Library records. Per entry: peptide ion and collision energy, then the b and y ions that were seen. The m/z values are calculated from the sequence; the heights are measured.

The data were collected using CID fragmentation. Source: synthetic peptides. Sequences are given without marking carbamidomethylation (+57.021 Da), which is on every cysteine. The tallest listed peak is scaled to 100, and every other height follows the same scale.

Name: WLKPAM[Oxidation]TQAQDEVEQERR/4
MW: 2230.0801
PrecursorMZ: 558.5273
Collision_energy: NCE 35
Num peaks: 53
166.114 3 y2++
175.119 1 y1
263.163 1 b4++
294.664 1 y4++
298.681 1 b5++
300.171 12 b2
354.172 1 y8+++
359.186 2 y5++
372.199 8 b6++
396.858 3 y9+++
408.720 6 y6++
422.723 4 b7++
428.266 3 b3
460.263 1 y3
463.224 2 y11+++
473.241 13 y7++
486.752 15 b8++
496.906 8 y12+++
522.271 4 b9++
525.318 1 b4
530.755 14 y8++
545.918 24 y13+++
569.597 1 y14+++
586.300 6 b10++
588.321 1 y4
594.784 26 y9++
596.355 26 b5
601.948 20 y15+++
630.302 100 y10++
643.814 4 b11++
644.646 58 y16+++
682.341 23 y17+++
686.330 7 b17+++
694.332 21 y11++
717.364 1 y5
743.391 3 b6
744.856 51 y12++
757.869 1 b13++
816.432 1 y6
818.373 1 y13++
844.439 3 b7
853.892 1 y14++
886.420 1 b15++
902.418 8 y15++
945.475 1 y7
950.941 1 b16++
966.466 1 y16++
972.497 1 b8
1028.991 1 b17++
1043.534 1 b9
1171.593 1 b10
1259.597 1 y10
1643.773 1 b14

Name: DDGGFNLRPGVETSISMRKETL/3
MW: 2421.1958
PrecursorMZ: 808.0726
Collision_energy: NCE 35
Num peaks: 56
231.061 2 b2
233.150 1 y2
288.083 4 b3
323.698 4 y5++
345.104 8 b4
362.192 3 y3
389.218 3 y6++
432.734 12 y7++
438.204 3 b8++
486.730 8 b9++
489.276 12 y8++
490.287 6 y4
492.173 14 b5
515.241 6 b10++
532.792 9 y9++
564.775 13 b11++
583.316 36 y10++
606.215 5 b6
629.297 15 b12++
646.388 20 y5
647.837 17 y11++
697.371 8 y12++
719.299 24 b7
723.336 14 b14++
725.882 73 y13++
774.409 72 y14++
777.429 39 y6
779.878 26 b15++
823.394 6 b16++
852.459 57 y15++
864.461 100 y7
875.401 69 b8
888.915 5 b17++
909.001 62 y16++
966.023 93 y17++
966.965 35 b18++
972.453 35 b9
977.545 47 y8
1029.475 9 b10
1031.013 35 b19++
1039.557 40 y18++
1064.577 35 y9
1068.068 27 y19++
1095.534 25 b20++
1096.578 63 y20++
1128.543 15 b11
1146.058 13 b21++
1165.625 19 y10
1257.586 14 b12
1294.667 7 y11
1358.634 5 b13
1393.736 1 y12
1445.666 7 b14
1450.757 1 y13
1547.810 3 y14
1558.750 3 b15

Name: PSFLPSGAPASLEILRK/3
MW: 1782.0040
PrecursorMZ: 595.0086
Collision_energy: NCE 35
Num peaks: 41
185.092 2 b2
265.195 1 y4++
303.214 1 y2
329.716 1 y5++
332.160 14 b3
386.258 1 y6++
416.298 1 y3
429.774 1 y7++
445.245 17 b4
465.293 1 y8++
513.819 3 y9++
529.382 2 y4
542.297 1 b5
549.338 1 y10++
577.848 3 y11++
621.364 2 y12++
629.329 1 b6
658.425 2 y5
669.891 100 y13++
686.351 1 b7
726.433 22 y14++
757.388 5 b8
771.509 1 y6
799.967 39 y15++
818.956 2 b16++
843.483 19 y16++
854.441 1 b9
858.541 1 y7
925.478 1 b10
929.578 1 y8
1012.510 1 b11
1026.631 4 y9
1097.668 1 y10
1125.594 1 b12
1154.689 1 y11
1241.721 1 y12
1254.636 1 b13
1338.774 1 y13
1367.721 1 b14
1451.858 1 y14
1480.805 1 b15

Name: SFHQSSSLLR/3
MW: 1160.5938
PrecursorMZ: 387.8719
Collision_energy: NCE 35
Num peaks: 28
144.605 1 y2++
175.119 13 y1
201.147 15 y3++
235.108 10 b2
244.663 23 y4++
250.616 6 b4++
288.179 80 y5++
288.203 80 y2
294.132 19 b5++
331.695 4 y6++
337.648 23 b6++
372.167 34 b3
381.164 16 b7++
395.725 3 y7++
401.287 60 y3
437.706 18 b8++
464.254 31 y8++
488.319 100 y4
494.248 3 b9++
500.225 9 b4
537.788 14 y9++
575.351 20 y5
587.257 12 b5
662.383 9 y6
674.289 12 b6
761.321 5 b7
790.442 1 y7
874.405 1 b8

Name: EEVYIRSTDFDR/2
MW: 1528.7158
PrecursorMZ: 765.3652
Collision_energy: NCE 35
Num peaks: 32
259.092 2 b2
290.146 1 y2
358.161 5 b3
370.664 1 y6++
395.708 1 b6++
437.214 69 y3
439.224 4 b7++
448.715 1 y7++
489.748 1 b8++
505.257 2 y8++
521.224 1 b4
547.262 1 b9++
552.241 3 y4
586.788 3 y9++
620.796 2 b10++
634.308 4 b5
636.323 63 y10++
653.289 4 y5
678.309 2 b11++
700.844 39 y11++
740.321 16 y6
790.409 5 b6
877.441 2 b7
896.422 1 y7
978.489 3 b8
1009.506 1 y8
1093.516 100 b9
1172.569 1 y9
1240.584 2 b10
1271.638 1 y10
1355.611 40 b11
1400.680 1 y11

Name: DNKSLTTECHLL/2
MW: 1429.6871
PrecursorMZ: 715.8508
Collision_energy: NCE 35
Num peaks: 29
230.077 1 b2
245.186 3 y2
330.172 2 b6++
358.172 5 b3
382.245 6 y3
437.210 2 y7++
445.204 4 b4
445.217 4 b8++
525.232 5 b9++
537.268 3 y9++
542.276 9 y4
558.288 9 b5
593.761 44 b10++
601.316 42 y10++
650.304 100 b11++
658.337 71 y11++
659.336 53 b6
671.318 13 y5
760.384 2 b7
772.366 13 y6
873.413 21 y7
889.426 5 b8
986.498 11 y8
1049.457 3 b9
1073.530 29 y9
1186.516 3 b10
1201.625 3 y10
1299.600 1 b11
1315.667 1 y11

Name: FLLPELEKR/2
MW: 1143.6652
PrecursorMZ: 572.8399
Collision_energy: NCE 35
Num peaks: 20
175.119 2 y1
261.160 31 b2
273.174 1 y4++
303.214 9 y2
337.695 1 y5++
374.244 7 b3
386.222 28 y6++
432.257 2 y3
442.764 50 y7++
471.297 1 b4
499.306 4 y8++
545.341 11 y4
600.339 1 b5
674.383 3 y5
713.423 1 b6
771.436 100 y6
842.466 6 b7
884.520 16 y7
970.561 2 b8
997.604 1 y8

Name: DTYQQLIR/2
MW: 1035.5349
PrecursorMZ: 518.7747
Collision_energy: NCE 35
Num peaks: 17
175.119 42 y1
217.082 14 b2
265.176 1 y4++
288.203 62 y2
329.206 2 y5++
380.145 8 b3
401.287 29 y3
410.737 100 y6++
461.261 7 y7++
508.204 18 b4
529.346 53 y4
636.262 14 b5
657.404 58 y5
749.346 52 b6
820.468 59 y6
862.430 76 b7
921.515 1 y7

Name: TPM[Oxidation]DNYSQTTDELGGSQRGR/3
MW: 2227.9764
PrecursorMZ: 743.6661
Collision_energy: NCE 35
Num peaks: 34
232.140 1 y2
258.654 1 y4++
302.170 1 y5++
346.143 1 b3
359.191 4 y7++
388.242 1 y3
415.733 12 y8++
461.170 5 b4
480.254 28 y9++
516.300 1 y4
537.768 3 y10++
575.213 5 b5
588.292 10 y11++
603.332 3 y5
638.816 22 y12++
660.354 3 y6
702.845 13 y13++
738.276 1 b6
746.361 11 y14++
825.308 1 b7
827.893 65 y15++
830.459 3 y8
884.914 62 y16++
942.428 100 y17++
953.367 1 b8
959.502 4 y9
999.429 2 b18++
1027.940 1 b19++
1054.415 1 b9
1074.529 1 y10
1155.462 2 b10
1175.576 1 y11
1270.489 2 b11
1399.532 1 b12

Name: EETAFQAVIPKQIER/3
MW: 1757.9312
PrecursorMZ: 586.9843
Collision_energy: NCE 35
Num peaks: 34
175.119 1 y1
209.126 1 y3++
259.092 2 b2
273.156 1 y4++
304.162 1 y2
337.203 2 y5++
360.140 1 b3
385.730 51 y6++
417.246 2 y3
431.177 1 b4
442.272 54 y7++
491.806 9 y8++
527.324 55 y9++
545.304 3 y4
578.246 24 b5
591.354 10 y10++
607.824 1 b11++
664.888 100 y11++
673.399 1 y5
700.406 15 y12++
706.304 1 b6
728.396 1 b13++
750.930 38 y13++
770.452 19 y6
777.341 1 b7
792.917 1 b14++
815.452 1 y14++
876.410 1 b8
883.536 3 y7
982.604 1 y8
989.494 1 b9
1053.641 1 y9
1086.547 1 b10
1181.700 1 y10

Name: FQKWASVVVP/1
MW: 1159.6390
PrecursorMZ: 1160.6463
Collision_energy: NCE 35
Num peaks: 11
404.229 1 b3
500.308 1 y5
590.309 1 b4
661.346 2 b5
748.378 1 b6
757.424 1 y7
847.446 10 b7
885.519 1 y8
946.515 20 b8
1013.578 1 y9
1045.583 100 b9

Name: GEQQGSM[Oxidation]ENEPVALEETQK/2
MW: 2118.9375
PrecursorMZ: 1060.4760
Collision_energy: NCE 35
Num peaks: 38
315.130 1 b3
376.219 6 y3
443.188 2 b4
500.210 2 b5
505.262 12 y4
572.298 1 y10++
587.242 2 b6
629.320 1 y11++
634.304 30 y5
734.277 3 b7
747.388 30 y6
767.359 1 y13++
810.875 1 y14++
818.425 57 y7
839.385 2 y15++
863.320 5 b8
903.415 21 y16++
917.494 3 y8
967.444 23 y17++
977.363 7 b9
1014.547 100 y9
1031.965 1 y18++
1106.406 27 b10
1143.589 20 y10
1203.458 1 b11
1257.632 16 y11
1302.527 24 b12
1373.564 15 b13
1386.675 14 y12
1486.648 19 b14
1533.710 8 y13
1615.690 10 b15
1620.742 6 y14
1677.764 16 y15
1744.733 5 b16
1805.822 1 y16
1845.781 2 b17
1973.839 2 b18

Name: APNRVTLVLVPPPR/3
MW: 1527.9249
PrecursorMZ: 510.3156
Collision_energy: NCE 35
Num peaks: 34
169.097 1 b2
175.119 1 y1
185.116 1 y3++
220.124 1 b4++
233.642 12 y4++
272.172 1 y2
283.140 4 b3
283.176 4 y5++
320.182 1 b6++
339.719 1 y6++
369.224 3 y3
376.724 1 b7++
389.253 1 y7++
426.259 9 b8++
439.241 2 b4
445.795 2 y8++
466.277 100 y4
482.801 38 b9++
496.319 1 y9++
532.335 91 b10++
538.310 1 b5
545.853 1 y10++
565.346 13 y5
580.861 2 b11++
629.388 1 b12++
639.357 1 b6
678.430 4 y6
729.451 1 y13++
752.441 1 b7
777.498 1 y7
851.510 4 b8
890.582 1 y8
964.594 5 b9
1063.662 3 b10